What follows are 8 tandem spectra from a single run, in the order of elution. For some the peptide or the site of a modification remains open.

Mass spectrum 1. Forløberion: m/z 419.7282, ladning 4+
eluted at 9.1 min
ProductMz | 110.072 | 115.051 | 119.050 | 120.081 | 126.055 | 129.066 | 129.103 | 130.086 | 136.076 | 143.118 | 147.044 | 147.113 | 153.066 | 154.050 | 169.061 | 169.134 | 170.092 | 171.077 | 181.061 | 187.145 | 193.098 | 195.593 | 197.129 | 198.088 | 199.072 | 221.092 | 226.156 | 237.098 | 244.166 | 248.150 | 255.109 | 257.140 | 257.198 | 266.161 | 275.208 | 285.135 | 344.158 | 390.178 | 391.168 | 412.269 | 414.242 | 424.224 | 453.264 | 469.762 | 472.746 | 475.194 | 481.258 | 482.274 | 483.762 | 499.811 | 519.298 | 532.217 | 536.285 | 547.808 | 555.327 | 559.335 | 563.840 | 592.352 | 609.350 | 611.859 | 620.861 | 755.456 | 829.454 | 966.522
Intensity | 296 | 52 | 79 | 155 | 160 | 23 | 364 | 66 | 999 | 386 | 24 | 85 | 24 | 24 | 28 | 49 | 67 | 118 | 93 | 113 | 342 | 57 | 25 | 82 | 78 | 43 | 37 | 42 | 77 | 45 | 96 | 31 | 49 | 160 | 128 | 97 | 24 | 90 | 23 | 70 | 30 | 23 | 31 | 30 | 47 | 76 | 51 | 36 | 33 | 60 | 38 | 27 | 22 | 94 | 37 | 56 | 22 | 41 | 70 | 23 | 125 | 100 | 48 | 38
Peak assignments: [(147.113, "y1+"), (275.208, "y2+"), (412.269, "y3+"), (559.335, "y4+"), (755.456, "y6+"), (499.811, "y8++"), (563.840, "y9++"), (592.352, "y10++"), (620.861, "y11++"), (414.242, "y11+++"), (129.103, "y1-H2O+"), (130.086, "y1-NH3+"), (257.198, "y2-H2O+"), (555.327, "y9-NH3++"), (611.859, "y11-H2O++"), (198.088, "b2-H2O+"), (199.072, "b2-NH3+"), (255.109, "b3-H2O+"), (475.194, "b5-H2O+"), (532.217, "b6-H2O+"), (115.051, "int GG"), (169.134, "int PV-CO"), (193.098, "int GY-CO"), (197.129, "int PV"), (221.092, "int GY"), (226.156, "int TK(+14.02)-H2O"), (244.166, "int TK(+14.02)"), (257.140, "int FH-CO"), (266.161, "int HK"), (285.135, "int FH"), (344.158, "int GGQT"), (481.258, "int PVFH"), (609.350, "int PVFHK"), (110.072, "Imm-H"), (120.081, "Imm-F"), (136.076, "Imm-Y")]
Call: QSGYGGQTK(+14.02)PVFHKK
Assignment confidence: 0.90
Cleavages seen: 9 of 14 | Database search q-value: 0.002

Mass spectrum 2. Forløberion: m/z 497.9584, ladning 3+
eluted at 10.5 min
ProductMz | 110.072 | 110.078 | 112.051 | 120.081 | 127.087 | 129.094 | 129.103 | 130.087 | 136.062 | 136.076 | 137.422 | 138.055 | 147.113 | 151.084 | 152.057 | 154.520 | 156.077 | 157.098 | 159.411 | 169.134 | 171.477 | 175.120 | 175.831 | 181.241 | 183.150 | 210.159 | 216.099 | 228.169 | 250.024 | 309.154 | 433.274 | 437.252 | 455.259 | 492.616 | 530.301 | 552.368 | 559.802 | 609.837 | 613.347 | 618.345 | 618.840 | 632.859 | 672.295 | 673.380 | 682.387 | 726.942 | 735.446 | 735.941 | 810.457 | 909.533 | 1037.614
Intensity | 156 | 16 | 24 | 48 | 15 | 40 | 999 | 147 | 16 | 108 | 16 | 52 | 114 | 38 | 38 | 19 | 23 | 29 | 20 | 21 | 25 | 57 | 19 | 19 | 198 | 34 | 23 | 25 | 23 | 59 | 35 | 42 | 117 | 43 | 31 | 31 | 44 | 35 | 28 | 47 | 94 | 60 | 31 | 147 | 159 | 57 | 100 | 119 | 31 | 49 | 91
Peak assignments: [(147.113, "y1+"), (433.274, "y4+"), (632.859, "y11++"), (682.387, "y12++"), (455.259, "y12+++"), (228.169, "b2+"), (530.301, "b9++"), (673.380, "b12++"), (129.103, "y1-H2O+"), (130.087, "y1-NH3+"), (210.159, "b2-H2O+")]
Call: KVNTLIRPDGTKK with a sodium ion in place of a proton (+21.982 Da) (unlocalised)
Assignment confidence: 0.40
Competing matches: something unlisted (confidence 0.60)

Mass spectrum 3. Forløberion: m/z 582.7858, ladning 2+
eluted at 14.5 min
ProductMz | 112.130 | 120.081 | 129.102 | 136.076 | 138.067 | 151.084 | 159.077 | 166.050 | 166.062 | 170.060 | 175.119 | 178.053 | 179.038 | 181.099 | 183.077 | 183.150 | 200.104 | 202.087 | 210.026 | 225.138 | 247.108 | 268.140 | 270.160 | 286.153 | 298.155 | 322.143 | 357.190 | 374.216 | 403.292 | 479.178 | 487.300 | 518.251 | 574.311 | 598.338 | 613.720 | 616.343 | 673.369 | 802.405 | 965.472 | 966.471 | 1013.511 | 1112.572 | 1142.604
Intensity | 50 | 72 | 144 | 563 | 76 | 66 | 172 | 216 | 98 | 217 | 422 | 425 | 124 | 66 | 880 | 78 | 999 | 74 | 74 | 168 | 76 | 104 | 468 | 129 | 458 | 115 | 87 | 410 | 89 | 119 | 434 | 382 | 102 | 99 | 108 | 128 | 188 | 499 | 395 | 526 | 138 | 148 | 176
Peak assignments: [(175.119, "y1+"), (374.216, "y3+"), (487.300, "y4+"), (616.343, "y5+"), (802.405, "y6+"), (965.472, "y7+"), (200.104, "b2+"), (286.153, "y2-NH3+"), (357.190, "y3-NH3+"), (598.338, "y5-H2O+"), (183.077, "b2-NH3+"), (479.178, "int YE(+57.02)E"), (136.076, "Imm-Y")]
Call: AQYE(+57.02)EIAQR
Assignment confidence: 0.65
Competing matches: AQYEE(+57.02)IAQR (confidence 0.10); something unlisted (confidence 0.25)
Positional isomers that this scan does not fully resolve.

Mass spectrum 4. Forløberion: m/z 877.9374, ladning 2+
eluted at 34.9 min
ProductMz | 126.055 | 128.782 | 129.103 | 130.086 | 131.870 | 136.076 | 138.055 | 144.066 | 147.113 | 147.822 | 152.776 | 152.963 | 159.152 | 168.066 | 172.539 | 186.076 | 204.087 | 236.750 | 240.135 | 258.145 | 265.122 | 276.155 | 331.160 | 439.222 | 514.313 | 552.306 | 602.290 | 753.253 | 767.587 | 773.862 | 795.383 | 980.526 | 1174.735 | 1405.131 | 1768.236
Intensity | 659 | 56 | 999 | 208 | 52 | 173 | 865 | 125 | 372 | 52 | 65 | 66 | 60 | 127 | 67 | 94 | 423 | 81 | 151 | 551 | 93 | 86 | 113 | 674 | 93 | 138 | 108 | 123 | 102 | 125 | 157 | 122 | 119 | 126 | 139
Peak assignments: [(147.113, "y1+"), (276.155, "y2+"), (439.222, "y3+"), (552.306, "y4+"), (795.383, "y6+"), (331.160, "b3+"), (602.290, "b11++"), (129.103, "y1-H2O+"), (130.086, "y1-NH3+"), (258.145, "y2-H2O+"), (136.076, "Imm-Y")]
Call: KSN(+0.98)GQM(+15.99)LAINEIYEK
Assignment confidence: 0.85
Competing matches: something unlisted (confidence 0.15)
Cleavages seen: 6 of 14

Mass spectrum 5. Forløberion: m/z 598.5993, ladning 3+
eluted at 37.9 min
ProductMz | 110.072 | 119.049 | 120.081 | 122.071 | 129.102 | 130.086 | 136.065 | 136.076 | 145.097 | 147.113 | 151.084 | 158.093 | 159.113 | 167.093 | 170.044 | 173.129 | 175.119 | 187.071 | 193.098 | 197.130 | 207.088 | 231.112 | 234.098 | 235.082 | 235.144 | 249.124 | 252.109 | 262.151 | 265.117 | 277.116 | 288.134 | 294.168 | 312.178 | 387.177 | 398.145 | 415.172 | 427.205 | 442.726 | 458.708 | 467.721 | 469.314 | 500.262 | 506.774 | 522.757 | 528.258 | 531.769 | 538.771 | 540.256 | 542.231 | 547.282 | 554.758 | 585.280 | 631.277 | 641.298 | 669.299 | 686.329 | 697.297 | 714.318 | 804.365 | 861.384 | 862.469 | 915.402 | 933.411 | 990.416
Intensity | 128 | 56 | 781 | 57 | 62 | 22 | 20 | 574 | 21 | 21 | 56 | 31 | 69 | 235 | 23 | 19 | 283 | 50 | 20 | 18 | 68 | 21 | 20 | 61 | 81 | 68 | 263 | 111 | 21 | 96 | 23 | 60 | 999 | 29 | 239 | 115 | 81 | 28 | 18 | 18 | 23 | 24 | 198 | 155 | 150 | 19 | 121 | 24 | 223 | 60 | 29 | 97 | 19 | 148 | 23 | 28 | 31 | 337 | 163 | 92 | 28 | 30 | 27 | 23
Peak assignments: [(175.119, "y1+"), (312.178, "y2+"), (427.205, "y3+"), (542.231, "y4+"), (641.298, "y5+"), (804.365, "y6+"), (933.411, "y7+"), (252.109, "b2+"), (415.172, "b3+"), (528.258, "b4+"), (585.280, "b5+"), (714.318, "b6+"), (861.384, "b7+"), (990.416, "b8+"), (158.093, "y1-NH3+"), (294.168, "y2-H2O+"), (915.402, "y7-H2O+"), (234.098, "b2-H2O+"), (167.093, "a1+"), (387.177, "a3+"), (500.262, "a4+"), (686.329, "a6+"), (187.071, "int GE"), (249.124, "int EF-CO"), (277.116, "int EF"), (110.072, "Imm-H"), (120.081, "Imm-F"), (136.076, "Imm-Y")]
Call: H(+57.02)GYIGEFEYVDDHR
Assignment confidence: 0.40
Competing matches: (+57.02)-HGYIGEFEYVDDHR (confidence 0.30); something unlisted (confidence 0.30)
Positional isomers that this scan does not fully resolve.

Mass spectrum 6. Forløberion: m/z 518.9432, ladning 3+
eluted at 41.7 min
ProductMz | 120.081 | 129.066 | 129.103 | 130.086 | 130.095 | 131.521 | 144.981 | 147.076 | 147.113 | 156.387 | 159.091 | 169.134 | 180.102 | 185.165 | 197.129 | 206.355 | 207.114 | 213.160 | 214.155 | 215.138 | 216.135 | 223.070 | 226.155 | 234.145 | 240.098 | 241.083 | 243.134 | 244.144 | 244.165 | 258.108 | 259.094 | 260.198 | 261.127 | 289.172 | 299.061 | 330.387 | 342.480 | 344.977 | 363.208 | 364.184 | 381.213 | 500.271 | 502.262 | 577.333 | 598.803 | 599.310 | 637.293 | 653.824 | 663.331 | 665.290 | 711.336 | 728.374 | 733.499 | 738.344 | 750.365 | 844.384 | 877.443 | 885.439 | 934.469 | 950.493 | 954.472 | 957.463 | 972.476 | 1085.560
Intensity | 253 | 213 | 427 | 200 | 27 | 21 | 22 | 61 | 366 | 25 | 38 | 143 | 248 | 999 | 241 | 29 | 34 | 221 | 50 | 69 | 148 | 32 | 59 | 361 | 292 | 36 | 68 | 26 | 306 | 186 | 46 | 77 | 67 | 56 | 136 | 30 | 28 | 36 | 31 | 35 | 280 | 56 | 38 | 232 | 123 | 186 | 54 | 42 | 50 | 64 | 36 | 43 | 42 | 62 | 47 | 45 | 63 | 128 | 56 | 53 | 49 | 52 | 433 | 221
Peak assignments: none made
Call: unknown

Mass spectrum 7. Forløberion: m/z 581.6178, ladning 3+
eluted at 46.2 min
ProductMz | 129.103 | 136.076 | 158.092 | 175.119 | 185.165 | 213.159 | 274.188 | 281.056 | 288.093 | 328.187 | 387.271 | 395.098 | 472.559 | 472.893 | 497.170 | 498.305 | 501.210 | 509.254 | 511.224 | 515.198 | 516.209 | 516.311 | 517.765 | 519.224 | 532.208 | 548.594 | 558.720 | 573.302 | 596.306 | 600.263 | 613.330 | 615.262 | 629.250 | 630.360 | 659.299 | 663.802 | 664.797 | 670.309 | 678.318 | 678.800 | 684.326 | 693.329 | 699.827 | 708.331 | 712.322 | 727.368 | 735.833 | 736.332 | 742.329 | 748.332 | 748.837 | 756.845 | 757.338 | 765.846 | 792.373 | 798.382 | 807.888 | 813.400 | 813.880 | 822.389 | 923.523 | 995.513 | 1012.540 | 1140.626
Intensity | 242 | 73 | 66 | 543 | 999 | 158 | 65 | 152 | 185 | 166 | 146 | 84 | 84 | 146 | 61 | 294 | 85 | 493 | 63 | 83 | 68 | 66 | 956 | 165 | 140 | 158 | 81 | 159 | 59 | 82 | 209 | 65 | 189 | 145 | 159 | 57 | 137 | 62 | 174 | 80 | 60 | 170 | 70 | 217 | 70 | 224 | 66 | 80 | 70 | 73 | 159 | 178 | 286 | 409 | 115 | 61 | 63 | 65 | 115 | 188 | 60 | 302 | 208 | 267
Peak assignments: none made
Call: no confident match

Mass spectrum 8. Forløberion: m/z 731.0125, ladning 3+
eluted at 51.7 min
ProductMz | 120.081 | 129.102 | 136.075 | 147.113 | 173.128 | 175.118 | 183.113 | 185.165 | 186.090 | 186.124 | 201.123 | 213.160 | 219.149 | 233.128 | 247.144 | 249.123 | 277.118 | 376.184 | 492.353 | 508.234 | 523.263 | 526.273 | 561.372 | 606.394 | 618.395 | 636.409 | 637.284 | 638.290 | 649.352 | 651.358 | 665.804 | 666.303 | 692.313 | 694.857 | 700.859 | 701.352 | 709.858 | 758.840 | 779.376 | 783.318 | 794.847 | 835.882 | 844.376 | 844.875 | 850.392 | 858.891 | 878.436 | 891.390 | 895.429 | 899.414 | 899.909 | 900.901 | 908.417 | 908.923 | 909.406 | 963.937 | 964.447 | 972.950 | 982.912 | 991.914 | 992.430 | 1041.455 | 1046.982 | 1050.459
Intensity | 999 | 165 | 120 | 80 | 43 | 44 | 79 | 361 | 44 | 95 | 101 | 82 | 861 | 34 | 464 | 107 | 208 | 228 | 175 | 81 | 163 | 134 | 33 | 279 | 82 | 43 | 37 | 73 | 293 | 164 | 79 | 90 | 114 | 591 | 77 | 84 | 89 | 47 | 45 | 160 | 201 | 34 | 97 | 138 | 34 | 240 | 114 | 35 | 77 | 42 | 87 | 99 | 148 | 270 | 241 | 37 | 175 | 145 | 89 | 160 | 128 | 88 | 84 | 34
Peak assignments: [(147.113, "y1+"), (651.358, "y5+"), (895.429, "y7+"), (665.804, "y11++"), (758.840, "y13++"), (858.891, "y15++"), (908.417, "y16++"), (972.950, "y17++"), (247.144, "b2+"), (376.184, "b3+"), (129.102, "y1-H2O+"), (899.414, "y16-H2O++"), (899.909, "y16-NH3++"), (963.937, "y17-H2O++"), (964.447, "y17-NH3++"), (219.149, "a2+"), (173.128, "int SL-CO"), (183.113, "int SL-H2O"), (201.123, "int SL"), (249.123, "int FE-CO"), (277.118, "int FE"), (120.081, "Imm-F"), (136.075, "Imm-Y"), (666.303, "y11++ isotope"), (908.923, "y16++ isotope")]
Call: VFEVSLADLQGDEDNAYRK and a sodium ion in place of a proton (+21.982 Da), position not fixed by the fragments
Assignment confidence: 0.40
Competing matches: something unlisted (confidence 0.60)

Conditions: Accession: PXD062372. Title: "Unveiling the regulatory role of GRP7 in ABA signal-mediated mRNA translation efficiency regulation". The origin of the sample is Arabidopsis thaliana. Sample conditions: material: seedlings, 3 days old; strain: Col-0; genotype: pACTIN2::FLAG-eL18y transgenic; extract: anti-FLAG immunoprecipitate; method: in-gel digest, nanoLC-MS/MS Q Exactive. The peptides result from digestion with trypsin. The data were collected using HCD fragmentation.